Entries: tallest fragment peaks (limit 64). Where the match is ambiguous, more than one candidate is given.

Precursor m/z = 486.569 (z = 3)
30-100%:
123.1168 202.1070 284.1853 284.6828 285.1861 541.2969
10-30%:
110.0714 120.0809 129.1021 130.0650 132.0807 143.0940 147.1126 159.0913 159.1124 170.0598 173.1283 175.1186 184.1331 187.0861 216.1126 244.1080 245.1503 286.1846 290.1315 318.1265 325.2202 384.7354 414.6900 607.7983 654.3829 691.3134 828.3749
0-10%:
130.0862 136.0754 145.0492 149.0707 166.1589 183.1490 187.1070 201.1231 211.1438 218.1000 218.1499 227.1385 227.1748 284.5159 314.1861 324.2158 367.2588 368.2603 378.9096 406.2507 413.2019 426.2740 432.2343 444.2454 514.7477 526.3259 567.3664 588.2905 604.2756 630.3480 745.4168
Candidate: GWSVSLHSGDAWR (very strong, 99%)
Modifications: none; Formula: C65H92N20O19; Protein's organism: Mus musculus; Residues the ladder does not order: G1-W2, S3-V4, S5-L6, S8-D10, A11-W12
Peak annotations: 216.1126 (a2) | 159.0913 (imm. W) | 691.3134 (y6) | 607.7983 (y11 2+) | 175.1186 (y1) | 110.0714 (imm. H) | 828.3749 (y7) | 244.1080 (b2) | 414.6900 (y7 2+) | 432.2343 (y3) | 514.7477 (y9 2+)

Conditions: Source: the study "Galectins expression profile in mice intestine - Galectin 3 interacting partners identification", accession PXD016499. The sample originates from Mus musculus. Conditions of this sample: strain: C57BL/6; material: jejunum enterocytes. Peptides were produced with trypsin as the protease. Spectra were acquired by HCD fragmentation.